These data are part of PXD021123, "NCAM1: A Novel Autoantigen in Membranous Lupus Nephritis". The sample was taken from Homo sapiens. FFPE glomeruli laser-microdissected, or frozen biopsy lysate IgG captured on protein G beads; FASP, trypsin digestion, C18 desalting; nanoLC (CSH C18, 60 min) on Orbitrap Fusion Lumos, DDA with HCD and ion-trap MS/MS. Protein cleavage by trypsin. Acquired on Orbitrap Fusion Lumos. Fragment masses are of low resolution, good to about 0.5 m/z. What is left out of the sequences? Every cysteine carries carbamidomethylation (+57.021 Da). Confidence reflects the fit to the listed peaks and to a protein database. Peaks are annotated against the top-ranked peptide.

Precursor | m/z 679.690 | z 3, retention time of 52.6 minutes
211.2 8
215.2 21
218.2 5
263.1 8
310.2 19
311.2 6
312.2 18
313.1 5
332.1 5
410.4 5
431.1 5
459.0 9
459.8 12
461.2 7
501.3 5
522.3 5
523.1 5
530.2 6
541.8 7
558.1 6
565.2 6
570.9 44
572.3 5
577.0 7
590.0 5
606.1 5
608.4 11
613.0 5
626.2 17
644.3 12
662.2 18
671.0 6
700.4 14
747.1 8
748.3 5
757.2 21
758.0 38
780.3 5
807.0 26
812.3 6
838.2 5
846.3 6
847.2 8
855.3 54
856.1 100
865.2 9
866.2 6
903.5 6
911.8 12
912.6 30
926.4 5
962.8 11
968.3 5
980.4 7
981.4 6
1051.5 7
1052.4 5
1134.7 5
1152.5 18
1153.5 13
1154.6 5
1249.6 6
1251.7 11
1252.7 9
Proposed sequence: unidentified
Measured neutral mass: 2036.048 Da